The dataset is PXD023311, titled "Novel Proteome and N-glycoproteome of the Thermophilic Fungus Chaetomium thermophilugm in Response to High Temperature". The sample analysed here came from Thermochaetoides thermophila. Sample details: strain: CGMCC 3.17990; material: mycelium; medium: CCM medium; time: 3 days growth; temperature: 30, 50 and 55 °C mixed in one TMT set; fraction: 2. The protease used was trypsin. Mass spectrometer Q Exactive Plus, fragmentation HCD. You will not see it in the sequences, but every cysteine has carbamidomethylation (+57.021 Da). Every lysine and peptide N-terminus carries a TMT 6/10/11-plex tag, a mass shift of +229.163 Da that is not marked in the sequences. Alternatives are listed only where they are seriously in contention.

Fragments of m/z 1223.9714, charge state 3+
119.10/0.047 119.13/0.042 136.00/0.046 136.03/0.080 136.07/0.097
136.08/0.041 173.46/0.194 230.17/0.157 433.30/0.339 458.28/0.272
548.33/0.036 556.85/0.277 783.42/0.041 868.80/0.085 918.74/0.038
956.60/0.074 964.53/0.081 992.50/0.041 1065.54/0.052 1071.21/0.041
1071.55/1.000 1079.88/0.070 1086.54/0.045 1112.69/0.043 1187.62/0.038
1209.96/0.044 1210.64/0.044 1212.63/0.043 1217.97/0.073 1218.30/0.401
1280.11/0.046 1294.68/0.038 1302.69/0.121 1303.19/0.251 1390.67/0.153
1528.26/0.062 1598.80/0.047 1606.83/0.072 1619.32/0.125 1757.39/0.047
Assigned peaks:
136.08  immonium Y
230.17  whole tag
433.30  y2+
458.28  b2+
548.33  y3+
556.85  y8++
783.42  b5+
956.60  y7+
964.53  y14++
992.50  b15++
1071.55  y25+++
1112.69  y8+
1217.97  p-H2O+++
1218.30  p-NH3+++
1302.69  y19++
1303.19  y19++ isotope
1606.83  y25++
1619.32  b25++
Call: LDPNNPADREYVELQWSWDRPLVVDGK, probability 90%
Modified residues: only the fixed ones
Calculated mass: 3668.8993 Da
Share of listed intensity explained: 71%
Cleavages seen: 9 of 26
From protein: Elongation factor 1-gamma-like protein (CTHT_0067860, G0SGX0)
Organism: Chaetomium thermophilum
Observed mass: 3668.892 Da
Stretches of unproven order: L1-D2, P3-N5, P6-D8, R9-E13, L14-Q15, W16-D19, P21-V24, G26-K27